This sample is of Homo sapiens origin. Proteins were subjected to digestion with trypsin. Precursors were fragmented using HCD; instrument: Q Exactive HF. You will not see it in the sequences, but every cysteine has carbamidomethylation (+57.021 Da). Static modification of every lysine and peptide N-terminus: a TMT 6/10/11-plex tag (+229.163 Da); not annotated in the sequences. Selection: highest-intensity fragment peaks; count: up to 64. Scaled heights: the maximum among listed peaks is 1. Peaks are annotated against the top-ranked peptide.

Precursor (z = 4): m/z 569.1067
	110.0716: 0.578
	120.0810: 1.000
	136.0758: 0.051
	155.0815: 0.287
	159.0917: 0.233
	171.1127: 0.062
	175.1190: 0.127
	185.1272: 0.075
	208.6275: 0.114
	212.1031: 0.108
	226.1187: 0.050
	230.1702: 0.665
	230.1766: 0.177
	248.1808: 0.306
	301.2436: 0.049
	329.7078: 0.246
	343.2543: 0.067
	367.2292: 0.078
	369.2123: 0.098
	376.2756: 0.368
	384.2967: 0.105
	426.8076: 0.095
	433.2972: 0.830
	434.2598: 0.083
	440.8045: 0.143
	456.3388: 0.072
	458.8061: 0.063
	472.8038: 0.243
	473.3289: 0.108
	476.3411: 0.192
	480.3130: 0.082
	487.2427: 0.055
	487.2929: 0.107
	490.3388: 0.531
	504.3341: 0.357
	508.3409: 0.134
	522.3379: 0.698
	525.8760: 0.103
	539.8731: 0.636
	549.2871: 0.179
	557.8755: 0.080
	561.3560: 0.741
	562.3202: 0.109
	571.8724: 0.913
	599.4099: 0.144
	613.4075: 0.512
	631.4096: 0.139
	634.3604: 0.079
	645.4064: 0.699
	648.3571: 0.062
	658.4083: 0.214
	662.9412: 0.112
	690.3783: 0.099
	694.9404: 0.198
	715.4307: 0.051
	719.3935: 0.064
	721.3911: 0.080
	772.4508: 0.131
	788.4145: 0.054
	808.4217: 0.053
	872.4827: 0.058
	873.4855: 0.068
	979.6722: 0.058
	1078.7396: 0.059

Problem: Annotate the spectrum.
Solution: 376.28 is y1+ +K; 433.30 is y2+ +G; 504.33 is y3+ +A; 561.36 is y4+ +G; 658.41 is y5+ +P; 329.71 is y5++; 715.43 is y6+ +G; 772.45 is y7+ +G; 472.80 is b4++; 522.34 is b5++ +V; 571.87 is b6++ +V; 645.41 is b7++ +F; 694.94 is b8++ +V; 979.67 is b5-CH4SO+; 1078.74 is b6-CH4SO+; 155.08 is int. GP; 171.11 is int. LG; 212.10 is int. GGP; 226.12 is int. PGA; 120.08 is imm F; 230.17 is intact tag

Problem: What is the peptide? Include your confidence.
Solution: M[+15.9949]KPLVVFVLGGPGAGK
Confidence in the match: 99%